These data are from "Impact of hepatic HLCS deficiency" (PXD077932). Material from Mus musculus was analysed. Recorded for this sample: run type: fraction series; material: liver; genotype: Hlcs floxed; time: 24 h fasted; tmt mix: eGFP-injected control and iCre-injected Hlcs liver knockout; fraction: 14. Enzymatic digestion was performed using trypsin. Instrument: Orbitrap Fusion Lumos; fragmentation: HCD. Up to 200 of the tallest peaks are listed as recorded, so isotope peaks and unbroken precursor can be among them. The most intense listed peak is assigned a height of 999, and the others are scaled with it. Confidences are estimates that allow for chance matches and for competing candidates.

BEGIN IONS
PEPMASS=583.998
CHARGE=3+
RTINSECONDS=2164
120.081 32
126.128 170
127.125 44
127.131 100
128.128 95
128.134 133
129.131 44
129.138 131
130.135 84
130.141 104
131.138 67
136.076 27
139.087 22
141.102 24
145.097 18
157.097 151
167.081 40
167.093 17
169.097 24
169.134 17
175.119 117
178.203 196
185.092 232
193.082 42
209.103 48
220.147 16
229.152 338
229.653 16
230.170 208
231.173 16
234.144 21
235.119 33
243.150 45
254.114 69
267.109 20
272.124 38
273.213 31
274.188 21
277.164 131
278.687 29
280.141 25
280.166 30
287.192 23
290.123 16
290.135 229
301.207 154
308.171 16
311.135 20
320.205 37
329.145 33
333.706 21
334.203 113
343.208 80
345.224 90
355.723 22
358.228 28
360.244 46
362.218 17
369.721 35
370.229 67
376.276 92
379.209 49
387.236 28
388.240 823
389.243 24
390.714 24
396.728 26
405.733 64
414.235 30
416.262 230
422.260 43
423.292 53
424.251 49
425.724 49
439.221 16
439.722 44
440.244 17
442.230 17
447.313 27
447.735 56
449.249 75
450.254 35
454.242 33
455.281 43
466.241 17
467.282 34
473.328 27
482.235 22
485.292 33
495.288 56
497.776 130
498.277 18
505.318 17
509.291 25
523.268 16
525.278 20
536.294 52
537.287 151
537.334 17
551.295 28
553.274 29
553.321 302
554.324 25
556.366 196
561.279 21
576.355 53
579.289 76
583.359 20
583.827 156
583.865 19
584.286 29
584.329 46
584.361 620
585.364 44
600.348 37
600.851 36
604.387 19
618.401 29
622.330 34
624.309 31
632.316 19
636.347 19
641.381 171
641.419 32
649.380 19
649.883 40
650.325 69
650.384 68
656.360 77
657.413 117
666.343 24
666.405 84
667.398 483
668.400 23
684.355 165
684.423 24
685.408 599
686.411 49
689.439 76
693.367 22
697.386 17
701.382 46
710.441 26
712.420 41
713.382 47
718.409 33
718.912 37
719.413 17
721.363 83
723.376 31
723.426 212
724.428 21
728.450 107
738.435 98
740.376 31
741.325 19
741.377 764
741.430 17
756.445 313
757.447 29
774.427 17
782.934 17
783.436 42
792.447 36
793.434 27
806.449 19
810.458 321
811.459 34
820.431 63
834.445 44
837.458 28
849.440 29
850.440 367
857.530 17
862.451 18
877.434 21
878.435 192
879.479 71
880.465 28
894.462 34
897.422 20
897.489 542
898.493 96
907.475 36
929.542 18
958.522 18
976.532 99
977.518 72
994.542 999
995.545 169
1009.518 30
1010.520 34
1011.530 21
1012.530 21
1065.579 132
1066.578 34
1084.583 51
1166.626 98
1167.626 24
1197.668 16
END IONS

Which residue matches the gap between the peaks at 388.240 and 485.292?
Gap 97.052: proline (P), residue mass 97.053.

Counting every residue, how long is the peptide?
The peptide has 16 residues.

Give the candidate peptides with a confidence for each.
{"(tmt)-ASPVTAPSSGLHAAVR": "confident, 99%"}

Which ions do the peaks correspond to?
- 175.119: y1 +R
- 274.188: y2 +V
- 345.224: y3 +A
- 416.262: y4 +A
- 553.321: y5 +H
- 277.164: y5 2+
- 666.405: y6 +L
- 333.706: y6 2+
- 723.426: y7 +G
- 362.218: y7 2+
- 810.458: y8 +S
- 405.733: y8 2+
- 897.489: y9 +S
- 449.249: y9 2+
- 994.542: y10 +P
- 497.776: y10 2+
- 1065.579: y11 +A
- 1166.626: y12 +T
- 301.207: b1 +(tmt)-A
- 388.240: b2 +S
- 485.292: b3 +P
- 685.408: b5 +VT
- 756.445: b6 +A
- 1084.583: b10
- 1197.668: b11 +L
- 536.294: y5-NH3
- 649.380: y6-NH3
- 792.447: y8-H2O
- 793.434: y8-NH3
- 396.728: y8-H2O 2+
- 879.479: y9-H2O
- 880.465: y9-NH3
- 440.244: y9-H2O 2+
- 976.532: y10-H2O
- 977.518: y10-NH3
- 370.229: b2-H2O
- 467.282: b3-H2O
- 667.398: b5-H2O
- 738.435: b6-H2O
- 273.213: a1
- 360.244: a2
- 657.413: a5
- 728.450: a6
- 141.102: AP-CO internal
- 157.097: SP-CO internal
- 167.081: SP-H2O internal
- 169.097: AP internal
- 185.092: SP internal
- 209.103: HA internal
- 254.114: PSS-H2O internal
- 272.124: PSS internal
- 280.141: HAA internal
- 308.171: GLH internal
- 329.145: PSSG internal
- 379.209: GLHA internal
- 442.230: PSSGL internal
- 579.289: PSSGLH internal
- 230.170: cleaved tag
- 126.128: reporter
- 127.125: reporter
- 127.131: reporter
- 128.128: reporter
- 128.134: reporter
- 129.131: reporter
- 129.138: reporter
- 130.135: reporter
- 130.141: reporter
- 131.138: reporter
- 231.173: cleaved tag iso1
- 389.243: b2 iso1
- 498.277: y10 2+ iso1
- 554.324: y5 iso1
- 668.400: b5-H2O iso1
- 686.411: b5 iso1
- 724.428: y7 iso1
- 757.447: b6 iso1
- 811.459: y8 iso1
- 898.493: y9 iso1
- 995.545: y10 iso1
- 1066.578: y11 iso1
- 1167.626: y12 iso1